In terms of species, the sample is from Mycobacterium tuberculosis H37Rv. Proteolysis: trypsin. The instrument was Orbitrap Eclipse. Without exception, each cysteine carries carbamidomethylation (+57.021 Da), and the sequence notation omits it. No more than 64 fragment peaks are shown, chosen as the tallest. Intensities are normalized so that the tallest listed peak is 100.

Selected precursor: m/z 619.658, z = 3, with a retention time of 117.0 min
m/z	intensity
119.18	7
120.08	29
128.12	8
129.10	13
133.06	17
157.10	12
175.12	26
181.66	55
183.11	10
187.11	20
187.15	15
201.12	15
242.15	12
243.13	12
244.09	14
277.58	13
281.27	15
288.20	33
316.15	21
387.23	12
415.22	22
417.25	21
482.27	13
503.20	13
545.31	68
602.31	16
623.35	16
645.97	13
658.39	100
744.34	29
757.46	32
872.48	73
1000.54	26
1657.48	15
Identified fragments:
- y(1), 175.12
- y(2), 288.20
- y(3), 417.25
- y(4), 545.31
- y(5), 658.39
- y(6), 757.46
- y(7), 872.48
- y(8), 1000.54
- b(2), 201.12
- b(3), 316.15
- b(4), 415.22
- b(7), 744.34
- b(2)-H2O, 183.11
- a(4), 387.23
- internal LQ, 242.15
- internal EI, 243.13
- internal QD, 244.09
Putative peptide: LSDVVDDLQDVIQEIR (confidence 99%)
Modified residues: none
Molecular formula: C79H133N21O30
Theoretical neutral mass: 1855.9527 Da
Backbone bonds with an ion: 12 of 15
From protein: Oxygen sensor histidine kinase response regulator DevS/DosS (devS, P9WGK3)
Residues: 425-440
Protein's organism: Mycobacterium tuberculosis